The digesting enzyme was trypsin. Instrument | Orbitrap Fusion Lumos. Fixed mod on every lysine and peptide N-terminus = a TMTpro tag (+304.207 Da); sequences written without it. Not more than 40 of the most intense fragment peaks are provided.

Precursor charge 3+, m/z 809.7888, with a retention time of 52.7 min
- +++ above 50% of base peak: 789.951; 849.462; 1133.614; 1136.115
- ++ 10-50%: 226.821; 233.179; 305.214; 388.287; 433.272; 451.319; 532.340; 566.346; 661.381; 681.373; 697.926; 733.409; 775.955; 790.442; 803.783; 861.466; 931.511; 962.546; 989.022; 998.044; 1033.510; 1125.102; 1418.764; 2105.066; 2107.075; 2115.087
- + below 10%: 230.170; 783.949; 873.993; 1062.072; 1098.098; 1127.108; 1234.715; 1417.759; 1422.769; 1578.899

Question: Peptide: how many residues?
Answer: Residue count: 14.

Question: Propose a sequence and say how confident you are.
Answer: QVEEAGDKLPADDK, 99%

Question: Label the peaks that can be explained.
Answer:
849.462  y(5)
789.951  b(9)++
733.409  b(8)++
451.319  y(1)
697.926  y(7)++
566.346  y(2)
433.272  b(1)
1033.510  b(7)
989.022  b(13)++
962.546  y(6)
661.381  b(3)
931.511  b(12)++
861.466  b(5)
532.340  b(2)
998.044  y(13)++
681.373  y(3)
803.783  precursor-H2O+++
305.214  intact tag
783.949  y(9)++
1578.899  b(9)
873.993  b(11)++